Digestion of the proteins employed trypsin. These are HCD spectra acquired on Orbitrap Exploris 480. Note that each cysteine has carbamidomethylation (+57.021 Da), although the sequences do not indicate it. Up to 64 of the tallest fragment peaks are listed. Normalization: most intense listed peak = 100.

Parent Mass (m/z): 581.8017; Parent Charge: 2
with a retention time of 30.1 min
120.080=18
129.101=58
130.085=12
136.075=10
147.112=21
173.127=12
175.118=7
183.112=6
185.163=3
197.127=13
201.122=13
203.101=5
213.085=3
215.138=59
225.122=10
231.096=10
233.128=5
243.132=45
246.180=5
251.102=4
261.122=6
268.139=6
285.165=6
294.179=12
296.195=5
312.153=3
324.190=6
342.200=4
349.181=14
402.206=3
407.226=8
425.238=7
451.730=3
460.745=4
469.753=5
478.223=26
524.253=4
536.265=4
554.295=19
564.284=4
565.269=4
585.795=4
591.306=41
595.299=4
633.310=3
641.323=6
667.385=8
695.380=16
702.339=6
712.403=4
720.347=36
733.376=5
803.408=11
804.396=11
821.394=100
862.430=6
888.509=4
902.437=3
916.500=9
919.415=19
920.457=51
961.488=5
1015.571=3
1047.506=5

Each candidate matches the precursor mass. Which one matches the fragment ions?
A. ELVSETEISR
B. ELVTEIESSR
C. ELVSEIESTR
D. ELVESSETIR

Option B.

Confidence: near certain
Fragment assignments:
internal VT-CO: 173.127
y_1: 175.118
internal VT-H2O: 183.112
internal VT: 201.122
internal TE-CO: 203.101
internal TE-H2O: 213.085
a_2: 215.138
b_2-H2O: 225.122
internal TE: 231.096
b_2: 243.132
b_3-H2O: 324.190
b_3: 342.200
y_3: 349.181
b_4-H2O: 425.238
y_8-H2O^2: 451.730
y_4: 478.223
y_5: 591.306
y_6-H2O: 702.339
y_6: 720.347
y_7: 821.394
y_8: 920.457